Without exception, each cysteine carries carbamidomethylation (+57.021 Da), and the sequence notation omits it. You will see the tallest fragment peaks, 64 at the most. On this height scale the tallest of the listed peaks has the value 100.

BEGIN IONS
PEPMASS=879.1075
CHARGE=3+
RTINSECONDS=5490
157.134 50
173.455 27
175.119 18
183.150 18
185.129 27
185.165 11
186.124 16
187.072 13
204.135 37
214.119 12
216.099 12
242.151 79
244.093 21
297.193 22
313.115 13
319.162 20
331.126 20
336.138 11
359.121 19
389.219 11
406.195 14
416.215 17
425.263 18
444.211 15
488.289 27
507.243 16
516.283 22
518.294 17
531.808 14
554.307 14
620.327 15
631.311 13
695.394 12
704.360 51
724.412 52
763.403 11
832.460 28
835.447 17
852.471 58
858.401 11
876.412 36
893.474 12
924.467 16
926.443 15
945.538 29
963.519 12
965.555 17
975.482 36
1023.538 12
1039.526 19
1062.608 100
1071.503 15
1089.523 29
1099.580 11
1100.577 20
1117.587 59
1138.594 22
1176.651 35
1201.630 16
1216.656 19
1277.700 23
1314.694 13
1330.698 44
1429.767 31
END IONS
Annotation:
518.294  y5
704.360  y7 +GE
832.460  y8 +K
945.538  y9 +I
1117.587  y11 +GD
1216.656  y12 +V
1330.698  y13 +N
1429.767  y14 +V
893.474  y18^2+
185.129  b2 +AI
242.151  b3 +G
1099.580  y11-18
157.134  a2
244.093  internal GGE
313.115  internal SQD-18
331.126  internal SQD
336.138  internal GMF
359.121  internal DGGE
Likeliest peptide: AIGMFSQDGGEIVNVGDIKGEGNSLK
Conf.: 90%
Could also be: none
Molecular formula: C112H183N31O40S; Mass error: +1.8 ppm; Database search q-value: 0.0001; Observed mass: 2634.301 Da; Residues whose order the peaks leave open: A1-I2, M4-D8, G9-I12, G16-D17, G20-E21, G22-K26

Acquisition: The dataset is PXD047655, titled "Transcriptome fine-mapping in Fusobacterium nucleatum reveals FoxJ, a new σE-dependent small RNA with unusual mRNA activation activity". The sample was sourced from Fusobacterium nucleatum subsp. nucleatum ATCC 23726. Sample details: strain: ATCC 23726; material: cells; genome: NZ_CP028109.1. Cleavage enzyme: trypsin. These are HCD spectra acquired on Orbitrap Fusion.